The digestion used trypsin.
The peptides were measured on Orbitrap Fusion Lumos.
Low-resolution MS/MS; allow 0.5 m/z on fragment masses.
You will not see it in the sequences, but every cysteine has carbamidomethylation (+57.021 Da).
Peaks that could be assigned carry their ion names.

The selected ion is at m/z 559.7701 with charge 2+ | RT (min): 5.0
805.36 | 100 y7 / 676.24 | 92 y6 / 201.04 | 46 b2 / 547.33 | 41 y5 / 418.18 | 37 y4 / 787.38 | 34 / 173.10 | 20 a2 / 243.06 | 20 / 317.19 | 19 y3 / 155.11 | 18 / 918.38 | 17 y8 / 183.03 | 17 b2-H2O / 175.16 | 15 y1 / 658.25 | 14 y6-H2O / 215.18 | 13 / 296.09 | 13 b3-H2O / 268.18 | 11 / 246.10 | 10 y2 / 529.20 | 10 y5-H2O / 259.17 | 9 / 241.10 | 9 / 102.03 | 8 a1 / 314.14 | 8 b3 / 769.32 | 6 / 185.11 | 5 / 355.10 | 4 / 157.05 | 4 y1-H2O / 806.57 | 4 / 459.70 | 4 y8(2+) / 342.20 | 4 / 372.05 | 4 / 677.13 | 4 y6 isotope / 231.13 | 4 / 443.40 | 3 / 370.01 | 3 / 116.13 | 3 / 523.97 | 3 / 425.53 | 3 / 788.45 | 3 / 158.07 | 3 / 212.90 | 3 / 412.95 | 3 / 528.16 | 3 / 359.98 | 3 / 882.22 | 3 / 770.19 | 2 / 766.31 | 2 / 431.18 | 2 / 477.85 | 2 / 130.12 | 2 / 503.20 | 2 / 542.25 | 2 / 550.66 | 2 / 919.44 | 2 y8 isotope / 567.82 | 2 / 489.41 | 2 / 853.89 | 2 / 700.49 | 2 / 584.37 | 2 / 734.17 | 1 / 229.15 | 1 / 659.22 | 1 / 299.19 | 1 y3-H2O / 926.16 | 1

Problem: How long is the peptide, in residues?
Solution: 10 residues long.

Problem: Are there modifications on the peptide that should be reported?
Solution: Negative.

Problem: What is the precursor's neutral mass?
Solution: Computed: 1117.526 Da. Method: (m/z − 1.00728) × 2.

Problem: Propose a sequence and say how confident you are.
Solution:
1. EALEEETAAR (99%)

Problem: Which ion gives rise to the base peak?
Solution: m/z 805.36 is due to y7, that is, the last 7 residues (EEETAAR), charge 1+.

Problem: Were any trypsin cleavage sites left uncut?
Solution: None were missed.

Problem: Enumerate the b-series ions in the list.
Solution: b2 and b3.

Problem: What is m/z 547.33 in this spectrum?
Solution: That's y5 at m/z 547.33, in other words the last 5 residues (ETAAR), charge 1+.